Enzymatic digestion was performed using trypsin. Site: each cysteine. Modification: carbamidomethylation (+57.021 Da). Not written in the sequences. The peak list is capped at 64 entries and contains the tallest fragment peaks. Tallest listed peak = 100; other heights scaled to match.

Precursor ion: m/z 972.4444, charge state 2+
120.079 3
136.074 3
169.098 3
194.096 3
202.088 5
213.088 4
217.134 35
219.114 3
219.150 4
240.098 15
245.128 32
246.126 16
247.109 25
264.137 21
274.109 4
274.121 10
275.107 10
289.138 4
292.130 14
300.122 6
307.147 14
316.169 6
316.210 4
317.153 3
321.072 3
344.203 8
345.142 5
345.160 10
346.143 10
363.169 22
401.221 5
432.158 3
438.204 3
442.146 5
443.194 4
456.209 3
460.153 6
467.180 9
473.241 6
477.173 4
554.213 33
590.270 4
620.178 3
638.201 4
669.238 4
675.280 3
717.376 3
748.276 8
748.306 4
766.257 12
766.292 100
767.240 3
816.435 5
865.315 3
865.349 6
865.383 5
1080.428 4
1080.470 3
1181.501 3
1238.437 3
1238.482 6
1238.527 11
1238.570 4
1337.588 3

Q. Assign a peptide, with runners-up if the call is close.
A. {"QYAPFVGTTNVPDSCCK": 0.99}

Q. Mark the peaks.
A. immonium F = 120.08; immonium Y = 136.07; internal AP = 169.10; internal PD = 213.09; internal PF-CO = 217.13; internal PF = 245.13; a2+ = 264.14; b2-H2O+ = 274.12; b2-NH3+ = 275.11; y2-H2O+ = 289.14; b2+ = 292.13; internal PDS = 300.12; y2+ = 307.15; internal APF = 316.17; internal TTN = 317.15; internal CC = 321.07; internal PFV = 344.20; b3-H2O+ = 345.16; b3-NH3+ = 346.14; b3+ = 363.17; internal PFVG = 401.22; b4-NH3+ = 443.19; internal PDSC = 460.15; y3+ = 467.18; y4+ = 554.21; b5-NH3+ = 590.27; internal PDSCC = 620.18; y5+ = 669.24; y6-H2O+ = 748.28; y6+ = 766.29; y7+ = 865.35; y9+ = 1080.47; y10+ = 1181.50; y11+ = 1238.53; y12+ = 1337.59